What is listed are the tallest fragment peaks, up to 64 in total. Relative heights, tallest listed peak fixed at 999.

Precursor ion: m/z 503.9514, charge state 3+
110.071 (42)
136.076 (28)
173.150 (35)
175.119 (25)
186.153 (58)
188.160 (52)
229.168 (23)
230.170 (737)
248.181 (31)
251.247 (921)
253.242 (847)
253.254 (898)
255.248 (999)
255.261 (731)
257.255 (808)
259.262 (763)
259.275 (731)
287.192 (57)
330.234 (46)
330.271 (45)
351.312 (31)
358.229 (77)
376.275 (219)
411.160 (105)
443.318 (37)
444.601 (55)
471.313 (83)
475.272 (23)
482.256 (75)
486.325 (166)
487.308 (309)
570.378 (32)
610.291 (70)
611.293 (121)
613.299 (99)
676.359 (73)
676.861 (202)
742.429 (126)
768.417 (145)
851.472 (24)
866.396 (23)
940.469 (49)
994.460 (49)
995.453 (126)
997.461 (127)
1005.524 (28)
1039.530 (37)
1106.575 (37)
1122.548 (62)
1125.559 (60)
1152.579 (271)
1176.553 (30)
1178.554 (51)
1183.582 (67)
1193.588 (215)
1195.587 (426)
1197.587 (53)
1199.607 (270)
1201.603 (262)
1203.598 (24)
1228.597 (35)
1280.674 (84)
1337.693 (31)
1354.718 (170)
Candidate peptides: not identified

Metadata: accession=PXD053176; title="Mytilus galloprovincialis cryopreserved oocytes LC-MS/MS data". Sampled organism(s): Mytilus galloprovincialis. Experimental condition: material: oocytes; multiplexed conditions: seawater control, DMSO 1.5 M, ethylene glycol 1.5 M, each cryoprotectant with flash freezing or monitored slow freezing; fraction: 5. Proteolytic enzyme: trypsin. Instrument used: LTQ Orbitrap Elite.